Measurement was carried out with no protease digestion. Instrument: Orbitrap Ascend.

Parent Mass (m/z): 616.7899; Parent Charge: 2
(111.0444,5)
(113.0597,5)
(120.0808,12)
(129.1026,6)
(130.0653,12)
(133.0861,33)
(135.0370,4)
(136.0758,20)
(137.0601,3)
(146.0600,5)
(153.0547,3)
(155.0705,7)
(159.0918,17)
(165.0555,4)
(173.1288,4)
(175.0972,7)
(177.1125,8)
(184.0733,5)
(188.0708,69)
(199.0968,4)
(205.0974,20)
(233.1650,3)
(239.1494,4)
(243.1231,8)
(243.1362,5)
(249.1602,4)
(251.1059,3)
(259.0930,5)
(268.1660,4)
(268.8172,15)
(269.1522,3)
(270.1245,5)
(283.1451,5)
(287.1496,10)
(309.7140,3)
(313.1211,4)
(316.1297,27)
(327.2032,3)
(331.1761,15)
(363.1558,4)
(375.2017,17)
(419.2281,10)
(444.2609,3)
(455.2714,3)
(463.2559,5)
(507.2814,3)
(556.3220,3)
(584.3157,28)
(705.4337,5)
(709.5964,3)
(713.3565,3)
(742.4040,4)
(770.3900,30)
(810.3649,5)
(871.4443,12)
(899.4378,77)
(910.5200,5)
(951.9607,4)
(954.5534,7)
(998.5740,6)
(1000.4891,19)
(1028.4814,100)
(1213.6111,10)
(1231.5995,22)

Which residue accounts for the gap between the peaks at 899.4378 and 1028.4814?
The two peaks differ by 129.0436; this matches glutamate (E), residue mass 129.0426.

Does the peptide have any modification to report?
No.

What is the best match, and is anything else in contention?
  RIANEWEEW (prob. 0.99)

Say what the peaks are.
159.0918	imm. W
205.0974	y1
316.1297	y2-H2O
455.2714	b4
556.3220	a5
584.3157	b5
742.4040	a6
770.3900	b6
871.4443	a7
899.4378	b7
1000.4891	a8
1028.4814	b8

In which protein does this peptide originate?
EVI5-like protein (EVI5L, Q96CN4), residues 92 to 100.